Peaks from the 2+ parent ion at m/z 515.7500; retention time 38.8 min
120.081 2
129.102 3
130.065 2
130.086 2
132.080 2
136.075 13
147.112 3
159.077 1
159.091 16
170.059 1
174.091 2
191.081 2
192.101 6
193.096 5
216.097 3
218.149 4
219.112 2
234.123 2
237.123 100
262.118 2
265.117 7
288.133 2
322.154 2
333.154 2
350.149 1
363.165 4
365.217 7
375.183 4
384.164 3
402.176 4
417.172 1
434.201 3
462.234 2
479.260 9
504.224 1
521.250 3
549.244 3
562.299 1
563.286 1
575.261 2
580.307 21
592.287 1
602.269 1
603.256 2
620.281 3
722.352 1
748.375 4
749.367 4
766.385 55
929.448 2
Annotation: 147.112: y1 +K, 218.149: y2 +A, 365.217: y3 +F, 479.260: y4 +N, 580.307: y5 +T, 766.385: y6 +W, 929.448: y7 +Y, 265.117: b2 +TY, 129.102: y1-H2O, 130.086: y1-NH3, 462.234: y4-NH3, 562.299: y5-H2O, 563.286: y5-NH3, 748.375: y6-H2O, 749.367: y6-NH3, 375.183: y6-NH3++, 237.123: a2, 216.097: internal-TN, 219.112: internal-FA, 234.123: internal-NF-CO, 262.118: internal-NF, 288.133: internal-WT, 322.154: internal-YW-CO, 333.154: internal-NFA, 350.149: internal-YW, 363.165: internal-TNF, 384.164: internal-WTN-H2O, 402.176: internal-WTN, 434.201: internal-TNFA, 549.244: internal-WTNF, 120.081: imm(F), 136.075: imm(Y), 159.091: imm(W)
Possible identities:
* TYWTNFAK (firm)
PTMs: none | Molecular formula: C50H67N11O13 | Monoisotopic mass: 1029.4920 Da | Precursor error: -6.3 ppm | Bonds covered: 7 of 7 | Neutral mass: 1029.485 Da

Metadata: Sample organism: Homo sapiens. Ion dissociation was performed by HCD.